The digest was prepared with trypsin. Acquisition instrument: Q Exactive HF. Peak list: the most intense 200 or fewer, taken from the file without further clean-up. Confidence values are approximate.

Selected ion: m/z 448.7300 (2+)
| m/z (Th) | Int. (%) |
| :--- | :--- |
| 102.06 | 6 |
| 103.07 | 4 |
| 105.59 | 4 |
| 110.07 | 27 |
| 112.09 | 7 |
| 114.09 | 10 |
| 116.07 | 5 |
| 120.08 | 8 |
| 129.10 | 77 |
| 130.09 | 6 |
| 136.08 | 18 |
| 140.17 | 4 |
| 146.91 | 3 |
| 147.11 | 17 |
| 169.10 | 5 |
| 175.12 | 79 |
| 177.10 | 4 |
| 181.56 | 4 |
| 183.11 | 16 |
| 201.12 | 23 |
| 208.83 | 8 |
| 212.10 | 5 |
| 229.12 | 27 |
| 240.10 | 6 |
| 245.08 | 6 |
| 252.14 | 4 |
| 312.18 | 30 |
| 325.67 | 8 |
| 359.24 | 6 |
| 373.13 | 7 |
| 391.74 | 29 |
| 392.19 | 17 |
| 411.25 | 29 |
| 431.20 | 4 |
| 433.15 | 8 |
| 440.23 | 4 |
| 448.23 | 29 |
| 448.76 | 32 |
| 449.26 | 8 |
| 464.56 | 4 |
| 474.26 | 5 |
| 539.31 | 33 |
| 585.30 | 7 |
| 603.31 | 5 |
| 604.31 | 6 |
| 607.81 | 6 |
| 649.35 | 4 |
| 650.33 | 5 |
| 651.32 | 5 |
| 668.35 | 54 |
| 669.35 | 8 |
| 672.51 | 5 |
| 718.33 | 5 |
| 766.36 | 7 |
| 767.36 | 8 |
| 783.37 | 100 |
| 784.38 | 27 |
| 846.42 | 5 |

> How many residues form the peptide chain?
Residue count: 7.

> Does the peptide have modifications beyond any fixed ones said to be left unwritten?
None.

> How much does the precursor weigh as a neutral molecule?
The m/z less the proton mass (1.00728), all multiplied by 2, is 895.445 Da.

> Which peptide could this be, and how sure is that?
IDEQVHR
Confidence: fairly high, 90%
Close rivals: none

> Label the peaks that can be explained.
y1 +R at 175.12, y2 +H at 312.18, y3 +V at 411.25, y4 +Q at 539.31, y5 +E at 668.35, y6 +D at 783.37, y6++ at 392.19, b2 +ID at 229.12, y5-H2O at 650.33, y5-NH3 at 651.32, y5-H2O++ at 325.67, y6-NH3 at 766.36, a2 at 201.12, internal DE at 245.08, internal DEQ at 373.13, imm E at 102.06, imm H at 110.07, imm R-NH3 at 112.09, y5 M+1 at 669.35, y6 M+1 at 784.38

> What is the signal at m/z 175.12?
The ion at m/z 175.12 is y1, corresponding to the last residue (R), charge 1+.